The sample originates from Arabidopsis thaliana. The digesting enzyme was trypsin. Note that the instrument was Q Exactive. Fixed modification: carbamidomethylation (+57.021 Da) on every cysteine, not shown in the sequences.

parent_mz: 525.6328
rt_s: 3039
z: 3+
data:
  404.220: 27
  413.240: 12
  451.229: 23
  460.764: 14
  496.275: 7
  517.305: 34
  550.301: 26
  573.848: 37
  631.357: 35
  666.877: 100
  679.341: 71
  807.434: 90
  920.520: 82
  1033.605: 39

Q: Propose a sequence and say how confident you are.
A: EIADILLKEVFER
Estimated confidence: very high
Not ruled out: none in contention

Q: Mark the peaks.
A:
y11++: 666.877
y6: 807.434
y7: 920.520
y5: 679.341
y8: 1033.605
y9++: 573.848
y10++: 631.357
y8++: 517.305
y6++: 404.220
y4: 550.301
y3: 451.229
y7++: 460.764
int(IADI): 413.240

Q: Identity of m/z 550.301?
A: m/z 550.301 represents y4, namely the last 4 residues (VFER), charge 1+.

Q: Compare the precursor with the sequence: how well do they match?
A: m/z calculated: 525.6311. Resulting error: +3.2 ppm.

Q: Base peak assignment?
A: m/z 666.877 is assigned as y11++, that is, the last 11 residues (ADILLKEVFER), charge 2+.

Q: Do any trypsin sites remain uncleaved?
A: 1; cleavage was missed after K8.